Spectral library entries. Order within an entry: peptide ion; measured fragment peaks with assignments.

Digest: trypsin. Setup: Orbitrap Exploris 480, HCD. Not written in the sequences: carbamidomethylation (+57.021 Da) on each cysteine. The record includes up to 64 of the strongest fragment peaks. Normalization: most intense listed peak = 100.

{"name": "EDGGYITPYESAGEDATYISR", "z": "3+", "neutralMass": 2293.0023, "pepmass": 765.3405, "peak_list": [[102.0548, 16, "a1"], [120.0807, 8], [136.0757, 44, "immonium Y"], [157.1337, 5], [159.0764, 11, "int(SA)"], [175.1190, 9, "y1"], [185.1281, 9], [187.0711, 11, "int(GE)"], [199.0711, 5], [215.1391, 5, "int(IT)"], [227.0660, 6, "b2-H2O"], [233.1279, 18, "int(PY-CO)"], [245.0763, 6, "b2"], [261.1230, 18, "int(PY)"], [262.1512, 20, "y2"], [278.1128, 6, "int(GGY)"], [302.0975, 7, "b3"], [341.1091, 11, "b4-H2O"], [362.1743, 5], [375.2346, 19, "y3"], [390.1654, 28, "int(PYE)"], [393.1395, 9, "int(DGGY)"], [459.1878, 13], [476.1765, 19], [477.1931, 11], [491.2133, 11, "int(TPYE)"], [494.1874, 10, "a5"], [504.1707, 20, "b5-H2O"], [506.2263, 5], [522.1827, 16, "b5"], [538.2982, 27, "y4"], [560.2321, 8], [578.2421, 5], [589.2638, 6], [605.2216, 11], [607.2716, 11, "a6"], [617.2567, 10, "b6-H2O"], [623.2269, 6], [635.2670, 17, "b6"], [639.3455, 42, "y5"], [700.2856, 6], [708.3209, 7, "a7"], [710.3832, 32, "y6"], [718.3038, 31, "b7-H2O"], [734.2958, 7], [736.3100, 23, "b7"], [770.8514, 7, "y14-H2O 2+"], [779.8531, 19, "y14 2+"], [825.4087, 55, "y7"], [830.3781, 10, "y15 2+"], [849.3238, 10], [893.4736, 6], [894.4786, 9], [954.4525, 21, "y8"], [993.4597, 8, "y9-H2O"], [996.4300, 6, "b9"], [1011.4726, 100, "y9"], [1082.5165, 27, "y10"], [1169.5415, 35, "y11"], [1194.5002, 6, "b11-H2O"], [1197.5646, 6], [1298.5804, 17, "y12"], [1344.6316, 6], [1461.6416, 5, "y13"]]}
Match probability: 0.99

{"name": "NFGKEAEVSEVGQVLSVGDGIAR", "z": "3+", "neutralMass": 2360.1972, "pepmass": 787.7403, "peak_list": [[101.0709, 3, "immonium Q"], [102.0550, 3, "immonium E"], [120.0811, 2, "immonium F"], [136.0757, 4], [171.1127, 3], [175.1190, 6, "y1"], [186.0867, 4], [200.1390, 4], [228.1341, 6], [234.1228, 4, "a2"], [257.1599, 2], [262.1189, 2, "b2"], [272.1712, 31], [285.1553, 44], [299.1714, 3], [311.1712, 6], [339.1649, 11], [353.2155, 3], [356.1925, 12], [370.2446, 17], [371.2398, 16], [398.2390, 9], [416.2627, 4, "y4"], [424.2552, 9], [441.2817, 8], [452.2498, 12], [469.2766, 14], [484.3196, 3], [486.2349, 6], [503.2605, 3], [531.2834, 3, "y5"], [546.2448, 3], [546.7552, 2], [557.2717, 5], [571.3446, 10], [588.3083, 15, "y6"], [599.3184, 8], [616.3467, 7], [642.3588, 3], [670.3553, 8, "y7-NH3"], [672.4056, 5], [687.3809, 9, "y7"], [688.3485, 4], [729.4262, 22], [774.4104, 21, "y8"], [776.3738, 3], [779.4119, 4], [779.9008, 3], [830.3878, 4], [847.4192, 3], [875.4249, 6, "b8"], [887.4939, 24, "y9"], [889.4550, 46], [960.4924, 70], [986.5659, 7, "y10"], [1074.5006, 3], [1091.5017, 7, "b10"], [1107.5607, 100], [1171.6401, 7, "y12"], [1178.5972, 62], [1187.5889, 3], [1190.5681, 3, "b11"], [1291.6825, 7], [1304.6532, 3]]}
Match probability: 0.99

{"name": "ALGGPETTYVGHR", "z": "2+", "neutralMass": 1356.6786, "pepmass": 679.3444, "peak_list": [[102.0549, 41, "immonium E"], [104.0528, 20], [110.0716, 8, "immonium H"], [129.1025, 15], [140.0704, 13], [147.1129, 7], [155.0816, 8, "int(GP)"], [157.1334, 65, "a2"], [166.0546, 7], [175.1188, 42, "y1"], [185.0928, 17, "int(TT-H2O)"], [185.1284, 26, "b2"], [195.0762, 17], [201.0868, 21], [203.1027, 24, "int(TT)"], [212.1031, 6, "int(GGP)"], [213.0865, 41], [227.1024, 17, "int(PE)"], [231.0970, 26], [242.1497, 6, "b3"], [256.1290, 7], [261.0904, 9], [271.1762, 7, "a4"], [284.1243, 8, "int(GPE)"], [299.1715, 9, "b4"], [324.1187, 22], [338.1814, 19], [341.1473, 8, "int(GGPE)"], [342.1289, 54], [360.1400, 14], [369.1984, 41, "y3"], [385.1733, 7, "int(GPET)"], [395.1537, 11], [409.2177, 19], [413.1660, 54], [431.1791, 11], [468.2706, 23, "y4"], [521.2555, 10, "y9-H2O 2+"], [530.2653, 46, "y9 2+"], [537.2779, 27], [544.2093, 8], [558.7742, 23, "y10 2+"], [578.2817, 8, "y11-H2O 2+"], [587.2848, 52, "y11 2+"], [615.3276, 7], [631.3320, 31, "y5"], [643.8234, 12, "y12 2+"], [648.8175, 7], [661.8265, 6], [666.3195, 54], [670.3319, 8], [670.8407, 9], [718.3187, 7], [732.3771, 52, "y6"], [777.3497, 10], [795.3619, 100], [833.4254, 59, "y7"], [926.4021, 86], [962.4733, 15, "y8"], [997.4393, 61], [1059.5188, 49, "y9"], [1116.5444, 15, "y10"], [1126.4856, 35], [1173.5638, 75, "y11"]]}
Match probability: 0.99

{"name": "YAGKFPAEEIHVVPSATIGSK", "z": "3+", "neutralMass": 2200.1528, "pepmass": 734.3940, "peak_list": [[110.0712, 42, "immonium H"], [120.0808, 13, "immonium F"], [129.1021, 71, "y1-H2O"], [136.0756, 45, "immonium Y"], [147.1129, 18, "y1"], [157.1332, 13], [159.0767, 11], [175.1195, 18], [186.1233, 47], [187.0713, 26], [204.1338, 20], [207.1125, 23, "a2"], [226.1181, 28], [235.1089, 15, "b2"], [243.1089, 11], [244.0924, 32], [291.1671, 12, "y3"], [315.1654, 35], [341.1458, 15], [343.1603, 20], [346.1798, 12], [420.2242, 14, "b4"], [456.1700, 13], [478.2277, 15], [487.2499, 35], [548.3120, 14, "y11 2+"], [562.2535, 13], [567.2918, 30, "b5"], [571.1964, 15], [574.2829, 52], [577.3003, 11], [622.3077, 33, "b11 2+"], [670.3935, 11], [671.8438, 17, "b12 2+"], [677.2839, 33], [684.2795, 15], [687.3651, 36], [717.3673, 13, "b7-H2O"], [721.3779, 14, "b13 2+"], [726.3580, 12], [726.8434, 15], [759.3797, 24], [760.4179, 73, "y8"], [783.3518, 21], [786.4340, 28], [813.3940, 11], [815.4401, 18], [817.9390, 51, "y16 2+"], [859.4885, 47, "y9"], [863.3622, 100], [880.9410, 13], [891.4727, 35, "y17 2+"], [896.4332, 16], [899.5114, 17], [958.5544, 31, "y10"], [962.4310, 48], [984.5311, 16], [993.4706, 13, "b9"], [1022.5234, 12], [1095.6161, 15, "y11"], [1106.5439, 21, "b10"], [1125.4930, 76], [1129.5754, 12], [1244.5981, 41]]}
Match probability: 0.98

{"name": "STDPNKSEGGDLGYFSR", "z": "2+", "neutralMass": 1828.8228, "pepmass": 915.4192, "peak_list": [[129.1023, 5], [136.0753, 1, "immonium Y"], [161.0928, 2, "a2"], [171.0763, 3, "b2-H2O"], [175.1184, 6, "y1"], [184.1082, 1, "int(PN-CO)"], [189.0869, 2, "b2"], [212.1024, 13, "int(PN)"], [226.1192, 1], [243.1449, 3, "int(NK)"], [262.1511, 4, "y2"], [286.1023, 5, "b3-H2O"], [304.1133, 4, "b3"], [323.1714, 6], [327.1295, 2, "int(DPN)"], [340.1974, 24, "int(PNK)"], [401.1672, 2, "b4"], [409.2188, 8, "y3"], [427.2286, 3, "int(PNKS)"], [438.1946, 2], [455.2241, 3, "int(DPNK)"], [515.2100, 3, "b5"], [556.2724, 3, "int(PNKSE)"], [572.2823, 4, "y4"], [626.2795, 5, "b6-NH3"], [629.3036, 9, "y5"], [630.2988, 3], [643.3062, 6, "b6"], [658.3168, 9, "y12 2+"], [694.3171, 3], [715.3412, 3, "y13 2+"], [720.3248, 2], [730.3351, 7, "b7"], [742.3872, 31, "y6"], [754.8568, 5, "y14-H2O 2+"], [755.3532, 11, "y14-NH3 2+"], [763.8643, 100, "y14 2+"], [785.3462, 4], [812.8713, 2, "y15-NH3 2+"], [821.3712, 13, "y15 2+"], [841.3703, 2, "b8-H2O"], [855.5419, 1], [857.4183, 2, "y7"], [859.3758, 10, "b8"], [871.9080, 1, "y16 2+"], [872.3961, 2], [897.4079, 3, "y8-NH3"], [898.4058, 4], [906.4144, 17, "precursor-H2O 2+"], [906.9089, 23, "precursor-NH3 2+"], [907.8893, 1], [971.4578, 30, "y9"], [1070.4811, 1], [1088.4509, 13, "b11"], [1100.5005, 23, "y10"], [1169.5217, 3, "y11-H2O"], [1187.5317, 63, "y11"], [1201.5178, 2, "b12"], [1315.6238, 12, "y12"], [1315.9995, 1], [1421.6078, 3, "b14"], [1429.6771, 4, "y13"], [1526.6991, 4], [1655.7489, 1]]}
Match probability: 0.99

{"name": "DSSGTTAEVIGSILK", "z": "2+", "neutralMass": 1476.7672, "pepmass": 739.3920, "peak_list": [[101.0708, 13], [102.0550, 10, "immonium E"], [110.0714, 11], [120.0801, 24], [129.1023, 19, "y1-H2O"], [130.0861, 10, "y1-NH3"], [136.0755, 62], [143.1177, 15], [147.1124, 25, "y1"], [155.0811, 15, "int(TA-H2O)"], [173.0914, 18, "int(TA)"], [173.1282, 11, "int(SI-CO)"], [175.0709, 18, "a2"], [175.1187, 22], [183.0757, 10], [185.0553, 15, "b2-H2O"], [201.1232, 18, "int(SI)"], [203.0652, 21, "b2"], [232.1405, 13], [244.1648, 13], [245.1293, 22], [258.1084, 11], [260.1961, 19, "y2"], [272.0867, 29, "b3-H2O"], [274.1868, 11], [325.1857, 11], [329.1079, 13, "b4-H2O"], [430.1563, 13, "b5-H2O"], [448.1673, 15, "b5"], [460.3122, 14, "y4"], [513.1885, 16], [517.3331, 58, "y5"], [524.7524, 12], [531.2003, 19, "b6-H2O"], [541.3470, 33], [568.3164, 12], [602.2394, 11, "b7-H2O"], [630.4187, 47, "y6"], [654.8430, 11], [703.3763, 12], [721.3846, 17], [726.4235, 15], [729.4889, 37, "y7"], [774.4190, 18], [775.4058, 14], [858.5295, 77, "y8"], [887.4963, 10], [914.4955, 14], [929.5670, 86, "y9"], [984.4971, 15], [1021.5399, 21], [1022.5462, 27], [1030.6130, 100, "y10"], [1048.4987, 13], [1131.6599, 28, "y11"], [1132.6400, 16], [1133.5823, 22], [1134.6040, 15], [1143.6229, 17], [1188.6893, 36, "y12"], [1189.6725, 14], [1275.7090, 12, "y13"], [1307.6836, 14], [1308.6827, 15]]}
Match probability: 0.99